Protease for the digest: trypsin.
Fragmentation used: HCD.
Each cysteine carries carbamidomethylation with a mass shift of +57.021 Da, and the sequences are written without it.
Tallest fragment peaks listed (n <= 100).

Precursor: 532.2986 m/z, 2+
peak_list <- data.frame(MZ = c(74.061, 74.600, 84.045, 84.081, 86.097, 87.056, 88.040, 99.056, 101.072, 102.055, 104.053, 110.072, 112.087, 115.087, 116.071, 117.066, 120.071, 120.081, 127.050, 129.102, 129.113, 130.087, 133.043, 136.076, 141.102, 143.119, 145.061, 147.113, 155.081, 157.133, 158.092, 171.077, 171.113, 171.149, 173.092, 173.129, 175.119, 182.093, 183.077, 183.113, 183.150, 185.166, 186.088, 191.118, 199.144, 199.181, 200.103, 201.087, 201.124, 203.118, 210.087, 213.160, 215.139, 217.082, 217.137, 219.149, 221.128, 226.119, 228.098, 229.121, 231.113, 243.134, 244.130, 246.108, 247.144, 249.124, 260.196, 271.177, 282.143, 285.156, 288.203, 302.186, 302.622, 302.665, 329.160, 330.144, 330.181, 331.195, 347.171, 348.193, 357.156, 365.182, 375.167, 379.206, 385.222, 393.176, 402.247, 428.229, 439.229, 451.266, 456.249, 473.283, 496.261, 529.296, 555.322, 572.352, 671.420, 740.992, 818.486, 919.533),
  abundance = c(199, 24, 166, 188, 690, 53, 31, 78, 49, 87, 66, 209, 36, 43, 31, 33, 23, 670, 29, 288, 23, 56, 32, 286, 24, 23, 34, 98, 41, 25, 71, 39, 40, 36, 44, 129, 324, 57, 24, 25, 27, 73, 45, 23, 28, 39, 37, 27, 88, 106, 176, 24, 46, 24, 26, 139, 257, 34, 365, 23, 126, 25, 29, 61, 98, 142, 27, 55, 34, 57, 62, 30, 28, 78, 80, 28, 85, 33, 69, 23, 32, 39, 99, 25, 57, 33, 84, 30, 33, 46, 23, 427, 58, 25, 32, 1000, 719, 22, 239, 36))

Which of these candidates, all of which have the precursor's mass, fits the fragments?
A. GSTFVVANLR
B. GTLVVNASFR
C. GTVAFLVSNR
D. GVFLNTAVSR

A, namely GSTFVVANLR.

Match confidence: 99%
Ions assigned:
| m/z | ion |
|---|---|
| 74.061 | immonium T |
| 86.097 | immonium L/I |
| 87.056 | immonium N |
| 112.087 | immonium R-17 |
| 117.066 | a2 |
| 120.081 | immonium F |
| 127.050 | b2-18 |
| 129.113 | immonium R |
| 143.119 | internal-VA-28 |
| 145.061 | b2 |
| 158.092 | y1-17 |
| 171.113 | internal-VA |
| 171.149 | internal-VV-28 |
| 175.119 | y1 |
| 186.088 | internal-AN |
| 199.144 | internal-VV |
| 219.149 | internal-FV-28 |
| 221.128 | internal-TF-28 |
| 228.098 | b3-18 |
| 231.113 | internal-TF-18 |
| 246.108 | b3 |
| 247.144 | internal-FV |
| 249.124 | internal-TF |
| 271.177 | y2-17 |
| 285.156 | internal-VAN |
| 288.203 | y2 |
| 330.181 | internal-TFV-18 |
| 348.193 | internal-TFV |
| 365.182 | a4 |
| 375.167 | b4-18 |
| 385.222 | y3-17 |
| 393.176 | b4 |
| 402.247 | y3 |
| 451.266 | y8-18(2+) |
| 473.283 | y4 |
| 555.322 | y5-17 |
| 572.352 | y5 |
| 671.420 | y6 |
| 818.486 | y7 |
| 919.533 | y8 |